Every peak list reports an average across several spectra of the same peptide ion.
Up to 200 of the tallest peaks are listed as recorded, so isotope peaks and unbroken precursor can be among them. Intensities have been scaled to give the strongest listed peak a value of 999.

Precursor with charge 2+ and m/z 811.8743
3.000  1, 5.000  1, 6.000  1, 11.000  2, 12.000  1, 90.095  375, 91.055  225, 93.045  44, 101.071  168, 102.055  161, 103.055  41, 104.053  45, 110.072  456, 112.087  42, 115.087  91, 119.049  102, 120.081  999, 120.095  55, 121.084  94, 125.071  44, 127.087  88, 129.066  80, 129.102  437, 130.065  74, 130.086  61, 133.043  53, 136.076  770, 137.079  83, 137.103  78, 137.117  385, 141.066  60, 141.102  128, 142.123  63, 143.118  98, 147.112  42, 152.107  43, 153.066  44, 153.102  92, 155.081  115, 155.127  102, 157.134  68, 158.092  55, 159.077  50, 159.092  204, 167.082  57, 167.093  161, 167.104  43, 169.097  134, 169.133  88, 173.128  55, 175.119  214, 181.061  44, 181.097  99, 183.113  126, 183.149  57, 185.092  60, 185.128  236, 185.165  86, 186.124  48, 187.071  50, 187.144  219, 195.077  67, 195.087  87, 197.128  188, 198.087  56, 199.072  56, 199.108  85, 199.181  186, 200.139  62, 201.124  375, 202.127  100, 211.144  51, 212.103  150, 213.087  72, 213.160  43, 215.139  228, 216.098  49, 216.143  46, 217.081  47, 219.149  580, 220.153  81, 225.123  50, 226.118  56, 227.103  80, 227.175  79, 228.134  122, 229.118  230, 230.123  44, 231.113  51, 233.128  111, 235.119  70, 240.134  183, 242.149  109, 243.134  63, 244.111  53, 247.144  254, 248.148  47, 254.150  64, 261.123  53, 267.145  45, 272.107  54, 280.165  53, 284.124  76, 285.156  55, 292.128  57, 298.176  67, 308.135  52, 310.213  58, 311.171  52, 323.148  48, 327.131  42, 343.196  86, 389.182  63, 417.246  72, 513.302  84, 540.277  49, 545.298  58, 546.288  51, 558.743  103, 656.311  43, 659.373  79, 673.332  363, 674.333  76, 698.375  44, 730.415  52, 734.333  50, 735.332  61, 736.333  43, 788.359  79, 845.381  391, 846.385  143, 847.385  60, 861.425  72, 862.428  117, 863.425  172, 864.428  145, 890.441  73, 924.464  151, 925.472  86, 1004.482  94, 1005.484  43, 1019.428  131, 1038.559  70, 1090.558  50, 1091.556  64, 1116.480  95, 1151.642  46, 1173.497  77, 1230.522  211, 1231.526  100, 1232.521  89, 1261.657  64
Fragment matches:
* 546.288 = y5
* 247.144 = b2
* 417.246 = b4
* 1116.480 = b11-18
* 219.149 = a2
* 104.053 = imm(M)
* 120.081 = imm(F)
* 133.043 = imm(C(cam))
* 121.084 = imm(F) 13C
* 220.153 = a2 13C
* 248.148 = b2 13C
Peptide candidates:
- FVIGGPM[Carbamyl]GDC[Carbamidomethyl]GLTGR[Carbamyl] 60%
- other 40%

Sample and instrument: The sample is from Escherichia coli. Tandem mass spectra were obtained by HCD.